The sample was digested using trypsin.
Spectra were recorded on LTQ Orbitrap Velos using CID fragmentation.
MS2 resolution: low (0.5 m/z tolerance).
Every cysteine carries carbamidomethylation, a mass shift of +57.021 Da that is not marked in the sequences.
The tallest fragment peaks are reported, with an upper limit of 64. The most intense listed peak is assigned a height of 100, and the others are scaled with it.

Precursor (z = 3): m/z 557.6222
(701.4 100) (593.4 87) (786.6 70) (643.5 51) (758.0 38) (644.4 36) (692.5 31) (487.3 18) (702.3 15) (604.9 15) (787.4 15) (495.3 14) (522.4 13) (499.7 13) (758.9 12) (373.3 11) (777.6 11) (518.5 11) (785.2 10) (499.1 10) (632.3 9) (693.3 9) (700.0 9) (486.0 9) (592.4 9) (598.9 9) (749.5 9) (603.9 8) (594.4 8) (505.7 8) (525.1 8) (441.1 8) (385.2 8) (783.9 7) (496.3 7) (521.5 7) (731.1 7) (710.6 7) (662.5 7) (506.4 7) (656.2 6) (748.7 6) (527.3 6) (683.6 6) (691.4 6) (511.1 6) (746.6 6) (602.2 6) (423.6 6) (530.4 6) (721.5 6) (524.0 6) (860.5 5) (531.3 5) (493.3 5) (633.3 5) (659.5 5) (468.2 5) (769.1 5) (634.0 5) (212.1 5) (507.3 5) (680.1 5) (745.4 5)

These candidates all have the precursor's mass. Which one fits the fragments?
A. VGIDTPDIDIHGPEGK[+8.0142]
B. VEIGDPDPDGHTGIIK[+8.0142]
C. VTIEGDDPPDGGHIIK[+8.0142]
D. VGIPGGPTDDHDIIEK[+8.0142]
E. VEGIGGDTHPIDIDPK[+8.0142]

Choice A, VGIDTPDIDIHGPEGK[+8.0142].

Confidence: confident
Fragment annotation: 212.1 [y2] | 373.3 [y7(2+)] | 385.2 [b4] | 487.3 [y9(2+)] | 495.3 [y5] | 505.7 [y14(3+)] | 593.4 [y11(2+)] | 632.3 [y6] | 643.5 [y12(2+)] | 692.5 [y13-H2O(2+)] | 701.4 [y13(2+)] | 745.4 [y7] | 758.0 [y14(2+)] | 777.6 [y15-H2O(2+)] | 786.6 [y15(2+)] | 860.5 [y8]